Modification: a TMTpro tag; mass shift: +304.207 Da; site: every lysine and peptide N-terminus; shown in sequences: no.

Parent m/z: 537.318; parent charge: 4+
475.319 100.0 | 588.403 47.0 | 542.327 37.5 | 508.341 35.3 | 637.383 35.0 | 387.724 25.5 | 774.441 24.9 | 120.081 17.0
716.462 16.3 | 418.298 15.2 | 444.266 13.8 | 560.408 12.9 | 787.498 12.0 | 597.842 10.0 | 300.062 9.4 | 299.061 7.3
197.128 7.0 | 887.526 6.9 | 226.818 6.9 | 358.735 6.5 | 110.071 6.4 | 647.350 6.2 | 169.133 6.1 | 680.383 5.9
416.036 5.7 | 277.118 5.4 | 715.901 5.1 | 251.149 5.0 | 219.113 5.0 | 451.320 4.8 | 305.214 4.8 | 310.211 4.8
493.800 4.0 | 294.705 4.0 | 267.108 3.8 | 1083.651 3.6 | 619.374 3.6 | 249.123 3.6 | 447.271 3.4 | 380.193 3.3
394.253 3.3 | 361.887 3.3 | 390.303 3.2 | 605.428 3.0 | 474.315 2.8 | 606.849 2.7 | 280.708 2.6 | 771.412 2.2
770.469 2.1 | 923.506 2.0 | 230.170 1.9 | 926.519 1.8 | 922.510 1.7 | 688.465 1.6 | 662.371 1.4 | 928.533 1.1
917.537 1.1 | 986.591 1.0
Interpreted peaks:
b2 475.32
b3 588.40
y7^2 542.33
y2 508.34
y3 637.38
y4^2 387.72
y4 774.44
immonium F 120.08
b4 716.46
b1 418.30
y5^2 444.27
a3 560.41
b5 787.50
y8-H2O^2 597.84
internal-PV 197.13
y5 887.53
immonium H 110.07
internal-PV-CO 169.13
y9^2 680.38
internal-FE 277.12
y10^2 715.90
internal-LH 251.15
internal-AF 219.11
y1 451.32
whole tag 305.21
internal-PVL 310.21
y6^2 493.80
internal-HE 267.11
y7 1083.65
y3-H2O 619.37
internal-FE-CO 249.12
internal-PVLH 447.27
internal-LHE 380.19
y7^3 361.89
a1 390.30
y8^2 606.85
y11-NH3^2 771.41
b5-NH3 770.47
a4 688.47
b6-NH3 917.54
y6 986.59
Peptide candidates:
  LGIQAFEPVLHEGK - confident
Monoisotopic mass: 2145.2443 Da; Intensity explained: 88%; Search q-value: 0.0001; Protein's organism: Bdellovibrio bacteriovorus

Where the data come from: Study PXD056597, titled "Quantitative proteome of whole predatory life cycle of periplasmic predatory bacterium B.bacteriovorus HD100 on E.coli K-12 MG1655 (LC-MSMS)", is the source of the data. Origin (species): Bdellovibrio bacteriovorus HD100. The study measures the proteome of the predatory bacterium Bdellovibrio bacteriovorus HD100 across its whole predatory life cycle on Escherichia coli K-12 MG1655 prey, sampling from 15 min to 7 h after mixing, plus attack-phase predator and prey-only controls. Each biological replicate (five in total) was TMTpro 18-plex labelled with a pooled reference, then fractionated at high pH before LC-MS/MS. For digestion, trypsin was used. Spectrometer: Orbitrap Fusion Lumos.